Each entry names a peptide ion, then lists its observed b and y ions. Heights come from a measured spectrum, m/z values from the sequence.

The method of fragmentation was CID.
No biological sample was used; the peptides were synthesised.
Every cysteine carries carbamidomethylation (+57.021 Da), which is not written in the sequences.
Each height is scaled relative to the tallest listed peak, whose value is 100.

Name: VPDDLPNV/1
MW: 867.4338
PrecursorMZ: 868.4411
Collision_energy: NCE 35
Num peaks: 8
312.155 4 b(3)+
329.182 31 y(3)+
427.182 16 b(4)+
442.266 9 y(4)+
540.266 100 b(5)+
637.319 4 b(6)+
751.362 21 b(7)+
769.373 23 y(7)+

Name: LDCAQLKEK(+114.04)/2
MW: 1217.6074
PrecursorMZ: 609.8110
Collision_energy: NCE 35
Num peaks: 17
261.156 5 y(1)+
389.149 14 b(3)+
390.198 3 y(2)+
415.740 2 y(6)++
460.186 6 b(4)+
479.737 4 b(8)++
495.755 3 y(7)++
518.293 42 y(3)+
553.269 100 y(8)++
588.245 14 b(5)+
631.377 33 y(4)+
701.329 16 b(6)+
759.436 1 y(5)+
829.424 3 b(7)+
830.473 13 y(6)+
958.466 3 b(8)+
1105.531 1 y(8)+

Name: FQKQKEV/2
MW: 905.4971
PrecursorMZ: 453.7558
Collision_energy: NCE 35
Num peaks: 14
247.129 3 y(2)+
276.134 44 b(2)+
316.192 4 y(5)++
330.695 7 b(5)++
375.224 9 y(3)+
380.222 9 y(6)++
395.216 100 b(6)++
404.229 47 b(3)+
503.282 9 y(4)+
532.288 11 b(4)+
631.377 83 y(5)+
660.383 15 b(5)+
759.436 3 y(6)+
789.425 3 b(6)+